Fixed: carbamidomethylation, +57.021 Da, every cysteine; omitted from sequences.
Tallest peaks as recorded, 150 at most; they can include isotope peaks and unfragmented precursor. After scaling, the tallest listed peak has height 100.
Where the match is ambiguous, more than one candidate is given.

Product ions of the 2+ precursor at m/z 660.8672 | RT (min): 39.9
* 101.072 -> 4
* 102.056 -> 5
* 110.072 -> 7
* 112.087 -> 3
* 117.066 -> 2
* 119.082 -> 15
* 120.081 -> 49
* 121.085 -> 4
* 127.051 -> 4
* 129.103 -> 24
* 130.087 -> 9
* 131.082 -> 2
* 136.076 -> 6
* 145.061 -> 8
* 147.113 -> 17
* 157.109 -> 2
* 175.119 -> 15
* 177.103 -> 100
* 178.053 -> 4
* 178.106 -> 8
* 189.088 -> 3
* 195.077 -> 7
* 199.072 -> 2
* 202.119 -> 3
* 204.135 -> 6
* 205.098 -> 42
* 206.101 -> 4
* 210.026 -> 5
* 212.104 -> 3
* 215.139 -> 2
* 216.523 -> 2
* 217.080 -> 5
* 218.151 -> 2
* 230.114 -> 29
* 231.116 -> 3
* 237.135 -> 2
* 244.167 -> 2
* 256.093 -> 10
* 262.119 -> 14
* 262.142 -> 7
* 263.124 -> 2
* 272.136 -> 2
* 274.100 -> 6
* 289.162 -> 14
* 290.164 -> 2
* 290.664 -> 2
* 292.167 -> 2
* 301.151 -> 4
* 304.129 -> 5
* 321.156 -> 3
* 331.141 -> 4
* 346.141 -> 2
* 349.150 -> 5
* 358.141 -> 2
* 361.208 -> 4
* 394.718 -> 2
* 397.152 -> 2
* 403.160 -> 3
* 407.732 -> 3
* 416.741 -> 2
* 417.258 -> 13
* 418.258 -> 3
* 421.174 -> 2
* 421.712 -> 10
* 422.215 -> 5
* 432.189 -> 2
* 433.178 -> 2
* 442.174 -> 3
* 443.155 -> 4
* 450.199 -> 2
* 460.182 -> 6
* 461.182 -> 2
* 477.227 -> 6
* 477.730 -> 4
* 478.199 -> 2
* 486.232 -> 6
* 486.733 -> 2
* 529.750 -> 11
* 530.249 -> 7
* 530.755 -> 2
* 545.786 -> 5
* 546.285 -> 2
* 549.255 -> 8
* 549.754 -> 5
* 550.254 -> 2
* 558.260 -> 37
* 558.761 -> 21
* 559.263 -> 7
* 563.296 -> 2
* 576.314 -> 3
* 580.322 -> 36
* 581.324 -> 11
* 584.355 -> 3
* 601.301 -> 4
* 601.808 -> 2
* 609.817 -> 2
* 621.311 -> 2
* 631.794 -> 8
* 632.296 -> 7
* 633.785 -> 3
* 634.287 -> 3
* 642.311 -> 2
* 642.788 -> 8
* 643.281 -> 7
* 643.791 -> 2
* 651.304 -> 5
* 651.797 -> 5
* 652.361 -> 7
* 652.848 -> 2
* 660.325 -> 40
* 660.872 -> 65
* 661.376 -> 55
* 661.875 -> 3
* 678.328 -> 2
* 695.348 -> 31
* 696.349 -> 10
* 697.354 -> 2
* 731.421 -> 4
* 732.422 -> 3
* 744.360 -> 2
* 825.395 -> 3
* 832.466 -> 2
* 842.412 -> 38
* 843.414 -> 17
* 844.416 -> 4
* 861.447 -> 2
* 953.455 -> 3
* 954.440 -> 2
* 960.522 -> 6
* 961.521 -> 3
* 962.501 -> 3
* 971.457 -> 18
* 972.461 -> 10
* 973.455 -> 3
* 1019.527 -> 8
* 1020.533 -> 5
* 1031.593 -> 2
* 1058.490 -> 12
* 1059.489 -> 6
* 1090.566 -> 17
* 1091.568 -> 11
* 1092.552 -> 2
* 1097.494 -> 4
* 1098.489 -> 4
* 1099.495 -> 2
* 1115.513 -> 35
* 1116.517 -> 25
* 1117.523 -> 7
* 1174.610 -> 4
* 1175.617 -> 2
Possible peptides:
- RALTAAFTQVDK [fairly confident]
Elemental formula: C58H97N17O18; Theoretical neutral mass: 1319.7197 Da; Matched intensity: 22%; Bond coverage: 6 of 11; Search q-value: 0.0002; From protein: Serine/threonine-protein phosphatase (PP, D8LS29)
What each peak is:
101.072	immonium Q
112.087	immonium R-NH3
120.081	immonium F
121.085	immonium F+i
129.103	y1-H2O
130.087	y1-NH3
147.113	y1
262.142	y2
361.208	y3
407.732	b8-H2O²⁺
416.741	b8²⁺
584.355	b6
652.361	prec-NH3²⁺
660.872	prec²⁺
661.376	prec²⁺+i
661.875	prec²⁺+2i
731.421	b7
732.422	b7+i
832.466	b8
861.447	y8-H2O
960.522	b9
961.521	b9+i
962.501	y9-H2O
1174.610	b11
1175.617	b11+i

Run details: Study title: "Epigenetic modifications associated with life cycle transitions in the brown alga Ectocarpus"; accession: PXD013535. The biological source of the sample is Ectocarpus siliculosus. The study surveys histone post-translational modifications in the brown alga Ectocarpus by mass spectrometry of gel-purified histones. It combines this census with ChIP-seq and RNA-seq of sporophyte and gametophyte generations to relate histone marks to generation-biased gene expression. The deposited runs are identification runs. Digestion was done with trypsin. The fragmentation method was HCD, and the measurements were made on Q Exactive HF-X.